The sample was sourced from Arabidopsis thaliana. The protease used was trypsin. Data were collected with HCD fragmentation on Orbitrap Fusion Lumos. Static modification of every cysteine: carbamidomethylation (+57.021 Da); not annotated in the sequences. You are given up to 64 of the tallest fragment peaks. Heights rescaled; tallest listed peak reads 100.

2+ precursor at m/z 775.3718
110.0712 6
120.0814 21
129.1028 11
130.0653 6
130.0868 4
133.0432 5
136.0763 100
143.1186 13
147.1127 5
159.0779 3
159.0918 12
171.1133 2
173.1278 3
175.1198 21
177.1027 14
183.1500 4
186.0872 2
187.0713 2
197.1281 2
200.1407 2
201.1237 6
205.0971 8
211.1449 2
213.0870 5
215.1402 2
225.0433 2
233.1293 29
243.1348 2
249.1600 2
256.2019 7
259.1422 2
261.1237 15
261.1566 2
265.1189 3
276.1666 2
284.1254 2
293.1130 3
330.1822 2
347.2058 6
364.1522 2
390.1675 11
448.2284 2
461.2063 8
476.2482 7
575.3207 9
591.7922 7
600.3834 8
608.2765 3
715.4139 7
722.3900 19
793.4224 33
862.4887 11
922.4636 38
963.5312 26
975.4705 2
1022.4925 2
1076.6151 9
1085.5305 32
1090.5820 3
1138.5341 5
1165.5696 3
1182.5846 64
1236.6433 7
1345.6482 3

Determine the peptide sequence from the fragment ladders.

The precursor is at m/z 775.3718, its charge is 2+, and its neutral mass is 1548.729 Da.

With water plus a proton (19.018) as the starting point, the y ladder from the C-terminus reads:
y1 175.1198: +156.1020 = R
y2 276.1666: +101.0468 = T
y3 347.2058: +71.0392 = A
y4 476.2482: +129.0424 = E
y5 575.3207: +99.0725 = V
y6 722.3900: +147.0693 = F
y7 793.4224: +71.0324 = A
y8 922.4636: +129.0412 = E
y9 1085.5305: +163.0669 = Y
y10 1182.5846: +97.0541 = P
y11 1345.6482: +163.0636 = Y
Whole peptide (MH+) minus the last y ion: 204.09 = possibly F + G

These steps get as far as [gap 204.09]YPYEAFVEATR, leaving the gaps open.

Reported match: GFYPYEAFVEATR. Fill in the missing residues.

- GF: calculated 204.090, observed 204.09
Whole peptide: calculated 1548.725 Da, measured 1548.729.

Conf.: 0.99
Explained peaks:
120.08 → immonium F
136.08 → immonium Y
175.12 → y1
177.10 → a2
205.10 → b2
233.13 → YP-CO internal
259.14 → y2-NH3
261.12 → YP internal
265.12 → YE-CO internal
276.17 → y2
293.11 → YE internal
330.18 → y3-NH3
347.21 → y3
364.15 → YEA internal
390.17 → PYE internal
461.21 → PYEA internal
476.25 → y4
575.32 → y5
591.79 → y10 2+
608.28 → PYEAF internal
722.39 → y6
793.42 → y7
922.46 → y8
1085.53 → y9
1165.57 → y10-NH3
1182.58 → y10
1345.65 → y11